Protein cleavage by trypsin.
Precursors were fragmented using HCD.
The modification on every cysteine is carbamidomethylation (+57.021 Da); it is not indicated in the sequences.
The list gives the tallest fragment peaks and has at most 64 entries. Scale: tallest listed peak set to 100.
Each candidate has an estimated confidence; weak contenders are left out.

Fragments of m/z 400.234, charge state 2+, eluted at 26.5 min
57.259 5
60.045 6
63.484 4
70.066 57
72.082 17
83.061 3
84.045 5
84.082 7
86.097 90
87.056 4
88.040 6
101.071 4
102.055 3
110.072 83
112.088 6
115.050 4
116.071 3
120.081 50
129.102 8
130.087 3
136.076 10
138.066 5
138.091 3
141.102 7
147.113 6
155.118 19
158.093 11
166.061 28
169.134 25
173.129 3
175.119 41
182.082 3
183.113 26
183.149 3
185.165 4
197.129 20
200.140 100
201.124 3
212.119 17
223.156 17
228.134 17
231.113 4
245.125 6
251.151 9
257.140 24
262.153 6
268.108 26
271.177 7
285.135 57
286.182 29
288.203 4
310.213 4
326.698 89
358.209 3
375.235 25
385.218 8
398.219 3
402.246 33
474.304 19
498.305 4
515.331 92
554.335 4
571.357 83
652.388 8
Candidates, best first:
  HFLVGAR | possible, 50%
  FHLVGAR | unlikely, 5%
  anything else | possible, 45%
Observed mass: 798.453 Da
Interpreted peaks under the best match: immonium V 72.082, immonium L/I 86.097, immonium H 110.072, immonium R-NH3 112.088, immonium F 120.081, y1-NH3 158.093, y1 175.119, int(VGA) 228.134, a2 257.140, b2 285.135, y4-NH3 385.218, b3 398.219, y4 402.246, y5-NH3 498.305, y5 515.331